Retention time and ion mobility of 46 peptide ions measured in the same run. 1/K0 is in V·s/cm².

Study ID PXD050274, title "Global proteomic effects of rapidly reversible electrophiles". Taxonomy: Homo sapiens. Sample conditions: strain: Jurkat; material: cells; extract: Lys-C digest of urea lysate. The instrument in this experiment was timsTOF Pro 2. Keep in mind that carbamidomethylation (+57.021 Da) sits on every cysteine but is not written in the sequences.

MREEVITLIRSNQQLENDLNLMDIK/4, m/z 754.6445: 43.6 min, 1/K0 0.942
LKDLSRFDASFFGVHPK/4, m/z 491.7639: 33.7 min, 1/K0 0.776
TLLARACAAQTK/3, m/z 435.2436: 20.1 min, 1/K0 0.735
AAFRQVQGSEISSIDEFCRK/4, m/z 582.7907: 29.9 min, 1/K0 0.829
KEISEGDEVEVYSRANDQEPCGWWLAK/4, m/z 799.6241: 35.3 min, 1/K0 0.951
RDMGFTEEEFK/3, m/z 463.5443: 27.4 min, 1/K0 0.730
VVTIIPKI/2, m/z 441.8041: 37.6 min, 1/K0 0.758
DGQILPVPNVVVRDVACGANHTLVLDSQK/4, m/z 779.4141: 42.5 min, 1/K0 0.982
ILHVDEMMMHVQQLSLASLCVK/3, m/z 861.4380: 47.3 min, 1/K0 1.076
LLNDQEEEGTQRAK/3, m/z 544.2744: 17.4 min, 1/K0 0.822
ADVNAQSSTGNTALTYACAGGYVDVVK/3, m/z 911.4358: 35.9 min, 1/K0 1.076
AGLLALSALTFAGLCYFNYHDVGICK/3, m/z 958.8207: 55.3 min, 1/K0 1.099
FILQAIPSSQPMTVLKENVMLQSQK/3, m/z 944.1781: 43.7 min, 1/K0 1.034
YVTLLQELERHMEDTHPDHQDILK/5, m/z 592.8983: 40.3 min, 1/K0 0.844
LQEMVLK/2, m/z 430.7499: 26.6 min, 1/K0 0.777
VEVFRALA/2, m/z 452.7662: 32.9 min, 1/K0 0.770
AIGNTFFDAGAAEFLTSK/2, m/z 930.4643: 45.3 min, 1/K0 1.086
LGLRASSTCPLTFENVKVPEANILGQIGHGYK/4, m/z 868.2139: 39.9 min, 1/K0 1.069
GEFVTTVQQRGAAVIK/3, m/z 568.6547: 28.7 min, 1/K0 0.835
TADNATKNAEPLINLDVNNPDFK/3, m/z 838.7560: 35.8 min, 1/K0 1.044
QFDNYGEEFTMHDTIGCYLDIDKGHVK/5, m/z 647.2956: 38.1 min, 1/K0 0.850
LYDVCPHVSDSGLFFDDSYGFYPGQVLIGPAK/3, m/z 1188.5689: 48.2 min, 1/K0 1.087
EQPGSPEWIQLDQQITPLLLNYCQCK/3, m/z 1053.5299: 46.4 min, 1/K0 1.024
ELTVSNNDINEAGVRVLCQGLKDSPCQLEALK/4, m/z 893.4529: 40.1 min, 1/K0 1.037
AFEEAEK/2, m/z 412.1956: 16.2 min, 1/K0 0.721
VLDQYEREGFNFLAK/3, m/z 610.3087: 37.2 min, 1/K0 0.812
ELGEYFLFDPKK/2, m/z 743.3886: 38.5 min, 1/K0 0.993
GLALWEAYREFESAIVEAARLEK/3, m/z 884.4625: 54.6 min, 1/K0 1.056
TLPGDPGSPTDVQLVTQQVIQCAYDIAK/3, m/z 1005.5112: 53.7 min, 1/K0 1.130
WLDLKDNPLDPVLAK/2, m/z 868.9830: 42.0 min, 1/K0 1.095
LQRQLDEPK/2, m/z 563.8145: 16.4 min, 1/K0 0.870
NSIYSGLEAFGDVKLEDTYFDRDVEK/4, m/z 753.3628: 42.2 min, 1/K0 0.946
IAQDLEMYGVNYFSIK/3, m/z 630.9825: 43.2 min, 1/K0 0.862
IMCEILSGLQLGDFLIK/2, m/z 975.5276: 54.1 min, 1/K0 1.159
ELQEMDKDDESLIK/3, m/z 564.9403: 27.5 min, 1/K0 0.790
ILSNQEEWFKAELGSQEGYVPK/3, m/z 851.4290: 38.4 min, 1/K0 1.025
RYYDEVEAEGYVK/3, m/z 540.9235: 26.3 min, 1/K0 0.803
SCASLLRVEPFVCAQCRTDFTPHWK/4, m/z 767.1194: 36.7 min, 1/K0 0.945
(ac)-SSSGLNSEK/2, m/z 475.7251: 17.1 min, 1/K0 0.794
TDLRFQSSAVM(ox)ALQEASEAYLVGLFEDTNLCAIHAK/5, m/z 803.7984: 56.7 min, 1/K0 0.982
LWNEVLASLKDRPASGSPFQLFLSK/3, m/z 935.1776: 47.1 min, 1/K0 1.059
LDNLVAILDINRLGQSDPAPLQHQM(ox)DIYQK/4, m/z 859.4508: 43.0 min, 1/K0 0.996
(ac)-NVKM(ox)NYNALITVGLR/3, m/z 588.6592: 37.3 min, 1/K0 0.842
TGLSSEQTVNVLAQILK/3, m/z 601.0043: 47.5 min, 1/K0 0.838
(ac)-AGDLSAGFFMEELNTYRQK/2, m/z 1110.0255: 48.8 min, 1/K0 1.262
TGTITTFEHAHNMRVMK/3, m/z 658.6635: 24.0 min, 1/K0 0.863